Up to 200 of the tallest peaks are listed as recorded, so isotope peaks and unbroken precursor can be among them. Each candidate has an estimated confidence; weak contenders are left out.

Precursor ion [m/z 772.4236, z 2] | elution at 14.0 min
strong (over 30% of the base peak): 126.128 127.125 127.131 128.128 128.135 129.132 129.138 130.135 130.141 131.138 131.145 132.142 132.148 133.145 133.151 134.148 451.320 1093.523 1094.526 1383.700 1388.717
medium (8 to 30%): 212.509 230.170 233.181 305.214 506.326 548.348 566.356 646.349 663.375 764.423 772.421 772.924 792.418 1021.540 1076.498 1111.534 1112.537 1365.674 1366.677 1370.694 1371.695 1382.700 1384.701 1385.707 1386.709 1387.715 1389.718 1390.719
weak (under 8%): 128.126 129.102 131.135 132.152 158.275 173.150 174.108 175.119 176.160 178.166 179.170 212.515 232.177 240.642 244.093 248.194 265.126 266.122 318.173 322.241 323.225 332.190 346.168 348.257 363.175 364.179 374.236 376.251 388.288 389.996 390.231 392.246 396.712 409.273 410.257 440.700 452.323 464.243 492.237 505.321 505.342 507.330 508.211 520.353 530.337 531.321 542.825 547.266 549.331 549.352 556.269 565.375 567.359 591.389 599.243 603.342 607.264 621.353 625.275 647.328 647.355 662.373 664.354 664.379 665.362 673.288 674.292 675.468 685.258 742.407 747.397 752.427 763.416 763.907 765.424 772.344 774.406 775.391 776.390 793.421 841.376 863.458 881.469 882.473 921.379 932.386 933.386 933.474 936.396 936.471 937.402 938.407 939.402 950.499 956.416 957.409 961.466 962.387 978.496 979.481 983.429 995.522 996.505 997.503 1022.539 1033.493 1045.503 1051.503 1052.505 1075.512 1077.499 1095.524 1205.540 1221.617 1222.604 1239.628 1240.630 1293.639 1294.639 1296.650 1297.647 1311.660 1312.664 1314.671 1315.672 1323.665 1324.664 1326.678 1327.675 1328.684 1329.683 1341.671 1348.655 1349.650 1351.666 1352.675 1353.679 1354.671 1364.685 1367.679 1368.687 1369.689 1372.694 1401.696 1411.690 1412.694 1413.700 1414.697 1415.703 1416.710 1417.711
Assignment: [TMTpro]-SRDEWDK[TMTpro]
ID confidence: confident, 98%
Mods: a TMTpro tag on the N-terminus and a TMTpro tag on K7; Calculated monoisotopic mass: 1542.8288 Da; Precursor mass error: +2.5 ppm; Organism: Rattus norvegicus
Labelled peaks:
m/z 126.128: reporter
m/z 127.125: reporter
m/z 127.131: reporter
m/z 128.126: reporter
m/z 128.128: reporter
m/z 128.135: reporter
m/z 129.132: reporter
m/z 129.138: reporter
m/z 130.135: reporter
m/z 130.141: reporter
m/z 131.135: reporter
m/z 131.138: reporter
m/z 131.145: reporter
m/z 132.142: reporter
m/z 132.148: reporter
m/z 132.152: reporter
m/z 133.145: reporter
m/z 133.151: reporter
m/z 134.148: reporter
m/z 305.214: intact tag
m/z 392.246: b1+
m/z 396.712: b4++
m/z 451.320: y1+
m/z 452.323: y1+ 13C
m/z 520.353: a2+
m/z 530.337: b2-H2O+
m/z 531.321: b2-NH3+
m/z 547.266: b6++
m/z 548.348: b2+
m/z 549.352: b2+ 13C
m/z 646.349: b3-NH3+
m/z 647.355: b3-NH3+ 13C
m/z 663.375: b3+
m/z 664.379: b3+ 13C
m/z 752.427: y3+
m/z 763.416: precursor-H2O++
m/z 763.907: precursor-NH3++
m/z 764.423: a4+
m/z 765.424: a4+ 13C
m/z 772.421: precursor++
m/z 772.924: precursor++ 13C
m/z 774.406: b4-H2O+
m/z 775.391: b4-NH3+
m/z 776.390: b4-NH3+ 13C
m/z 792.418: b4+
m/z 793.421: b4+ 13C
m/z 863.458: y4-H2O+
m/z 881.469: y4+
m/z 882.473: y4+ 13C
m/z 950.499: a5+
m/z 961.466: b5-NH3+
m/z 978.496: b5+
m/z 996.505: y5+
m/z 997.503: y5+ 13C
m/z 1075.512: b6-H2O+
m/z 1076.498: b6-NH3+
m/z 1077.499: b6-NH3+ 13C
m/z 1093.523: b6+
m/z 1094.526: b6+ 13C
m/z 1095.524: b6+ 13C2

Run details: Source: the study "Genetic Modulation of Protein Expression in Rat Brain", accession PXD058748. This sample is of Rattus norvegicus origin. Sample details: material: whole brain. Proteins were proteolysed with trypsin. The fragmentation method was HCD, and the measurements were made on Orbitrap Fusion.